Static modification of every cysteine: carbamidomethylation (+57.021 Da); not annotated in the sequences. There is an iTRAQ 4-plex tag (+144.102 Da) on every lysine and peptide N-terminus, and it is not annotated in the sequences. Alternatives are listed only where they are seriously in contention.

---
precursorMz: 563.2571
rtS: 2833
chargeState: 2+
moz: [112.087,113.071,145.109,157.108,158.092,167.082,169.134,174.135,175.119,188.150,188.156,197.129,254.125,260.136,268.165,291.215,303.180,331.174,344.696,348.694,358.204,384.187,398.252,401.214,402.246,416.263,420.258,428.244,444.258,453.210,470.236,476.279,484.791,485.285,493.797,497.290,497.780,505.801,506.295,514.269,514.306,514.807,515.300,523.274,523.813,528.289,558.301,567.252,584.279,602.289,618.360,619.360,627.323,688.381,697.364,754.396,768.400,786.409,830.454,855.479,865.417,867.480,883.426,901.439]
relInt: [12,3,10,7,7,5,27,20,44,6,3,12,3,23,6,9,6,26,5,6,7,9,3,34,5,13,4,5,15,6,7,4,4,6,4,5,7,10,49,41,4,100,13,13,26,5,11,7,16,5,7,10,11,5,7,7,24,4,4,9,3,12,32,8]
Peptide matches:
1) DAINS(ph)PER (0.99)
Mods: phosphorylation on S5
Formula: C40[13C]3H73N13[15N]O19P
Monoisotopic mass: 1124.4985 Da
Intensity explained: 39%
Cleavages seen: 6 of 7
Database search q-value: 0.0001
Protein: Lysine-specific demethylase 5B (Kdm5b, Q80Y84)
Position in protein: 1401-1408
Order not fixed by the main ion series: P6-E7
Identified fragments: y1 at 175.119, y3 at 401.214, b1 at 260.136, b2 at 331.174, b3 at 444.258, b4 at 558.301, y1-H2O at 157.108, y1-NH3 at 158.092, y3-NH3 at 384.187, y4-H3PO4 at 470.236, y5-H3PO4 at 584.279, y6-H3PO4 at 697.364, y7-H3PO4 at 768.400, b5-H3PO4 at 627.323, a2 at 303.180, a3 at 416.263, p-H3PO4 2+ at 514.269, Imm-R-NH3 at 112.087, cleaved tag at 145.109

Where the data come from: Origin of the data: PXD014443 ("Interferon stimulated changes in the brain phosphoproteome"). The sample analysed here came from Mus musculus. The sample: material: primary astrocytes; extract: singly phosphorylated peptides; fraction: 2. Protease for the digest: trypsin. MS/MS acquired on Q Exactive.